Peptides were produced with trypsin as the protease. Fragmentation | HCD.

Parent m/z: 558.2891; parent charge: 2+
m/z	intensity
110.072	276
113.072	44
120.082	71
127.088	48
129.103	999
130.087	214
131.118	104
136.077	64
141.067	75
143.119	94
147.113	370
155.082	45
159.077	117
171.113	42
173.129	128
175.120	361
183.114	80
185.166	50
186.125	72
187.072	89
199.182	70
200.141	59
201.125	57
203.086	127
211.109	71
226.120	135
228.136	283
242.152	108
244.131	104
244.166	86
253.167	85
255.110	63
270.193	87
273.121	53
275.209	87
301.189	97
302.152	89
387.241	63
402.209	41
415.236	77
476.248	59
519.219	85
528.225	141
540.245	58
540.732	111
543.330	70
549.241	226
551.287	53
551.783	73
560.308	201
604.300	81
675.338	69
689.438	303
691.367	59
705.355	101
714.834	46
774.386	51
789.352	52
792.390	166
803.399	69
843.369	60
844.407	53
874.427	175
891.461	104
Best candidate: LQAQATSDGPK
Reliability: 99%
Calculated mass: 1114.5619 Da
Precursor mass error: +1.6 ppm
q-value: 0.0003
Fragment ions: 129.103 [y1-H2O], 130.087 [y1-NH3], 147.113 [y1], 242.152 [b2], 244.166 [y2], 301.189 [y3], 402.209 [y8 2+], 604.300 [y6], 675.338 [y7], 803.399 [y8], 874.427 [y9]